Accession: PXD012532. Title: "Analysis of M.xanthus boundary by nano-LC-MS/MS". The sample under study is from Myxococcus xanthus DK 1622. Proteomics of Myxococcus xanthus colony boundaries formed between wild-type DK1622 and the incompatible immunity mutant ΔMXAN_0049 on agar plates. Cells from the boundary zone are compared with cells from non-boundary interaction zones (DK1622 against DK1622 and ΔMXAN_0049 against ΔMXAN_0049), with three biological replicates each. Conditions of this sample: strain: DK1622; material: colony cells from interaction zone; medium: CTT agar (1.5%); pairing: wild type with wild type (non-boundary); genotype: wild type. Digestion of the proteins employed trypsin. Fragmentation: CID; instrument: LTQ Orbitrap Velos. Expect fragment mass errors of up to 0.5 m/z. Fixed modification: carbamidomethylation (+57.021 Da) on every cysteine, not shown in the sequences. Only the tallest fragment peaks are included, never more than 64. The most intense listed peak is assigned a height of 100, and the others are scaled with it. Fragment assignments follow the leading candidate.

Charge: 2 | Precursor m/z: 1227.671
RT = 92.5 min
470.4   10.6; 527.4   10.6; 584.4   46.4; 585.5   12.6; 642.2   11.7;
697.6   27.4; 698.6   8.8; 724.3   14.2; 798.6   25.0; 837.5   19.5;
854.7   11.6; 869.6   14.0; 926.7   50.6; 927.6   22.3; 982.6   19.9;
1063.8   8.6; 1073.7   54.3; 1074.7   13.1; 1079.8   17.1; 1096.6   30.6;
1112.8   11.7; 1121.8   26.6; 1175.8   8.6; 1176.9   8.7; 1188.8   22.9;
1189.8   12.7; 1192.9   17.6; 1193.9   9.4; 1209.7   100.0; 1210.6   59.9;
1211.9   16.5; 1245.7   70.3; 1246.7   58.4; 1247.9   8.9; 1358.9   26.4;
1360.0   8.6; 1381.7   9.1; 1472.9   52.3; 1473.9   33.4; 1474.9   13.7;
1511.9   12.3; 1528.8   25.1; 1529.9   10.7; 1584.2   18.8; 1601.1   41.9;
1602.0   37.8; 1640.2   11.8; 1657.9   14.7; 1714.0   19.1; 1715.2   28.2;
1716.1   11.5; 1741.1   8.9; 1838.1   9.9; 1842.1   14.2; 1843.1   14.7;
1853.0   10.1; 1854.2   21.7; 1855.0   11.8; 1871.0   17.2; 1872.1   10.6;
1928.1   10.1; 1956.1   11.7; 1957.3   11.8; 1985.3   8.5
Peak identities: y4+ = 470.4 | y5+ +G = 527.4 | y6+ +G = 584.4 | y7+ +L = 697.6 | y8+ +T = 798.6 | y9+ +A = 869.6 | y10+ +G = 926.7 | y11+ +F = 1073.7 | y12+ +D = 1188.8 | y13+ +G = 1245.7 | y14+ +L = 1358.9 | y15+ +N = 1472.9 | y16+ +Q = 1601.1 | y17+ +L = 1714.0 | y18+ +Q = 1842.1 | y19+ +N = 1956.1 | y22++ +TGQ = 1121.8 | b9+ = 982.6 | b10+ +N = 1096.6 | b11+ +L = 1209.7 | b13+ +GD = 1381.7 | b14+ +F = 1528.8 | b18+ = 1871.0 | b19+ +G = 1928.1 | y22-H2O++ = 1112.8 | b8-NH3+ = 837.5 | b18-H2O+ = 1853.0 | y6+ isotope = 585.5 | y7+ isotope = 698.6 | y10+ isotope = 927.6 | y11+ isotope = 1074.7 | y12+ isotope = 1189.8 | b11+ isotope = 1210.6 | y13+ isotope = 1246.7 | y14+ isotope = 1360.0 | y15+ isotope = 1473.9 | b14+ isotope = 1529.9 | y16+ isotope = 1602.0 | y18+ isotope = 1843.1 | b18+ isotope = 1872.1
Likeliest peptide: VITGQNQLQNLGDFGATLGGPILK
Match probability: 0.99
Runners-up: n/a
Chemical formula: C109H180N30O34
Share of listed intensity explained: 77%
Backbone bonds with an ion: 17 of 23
Species: Myxococcus xanthus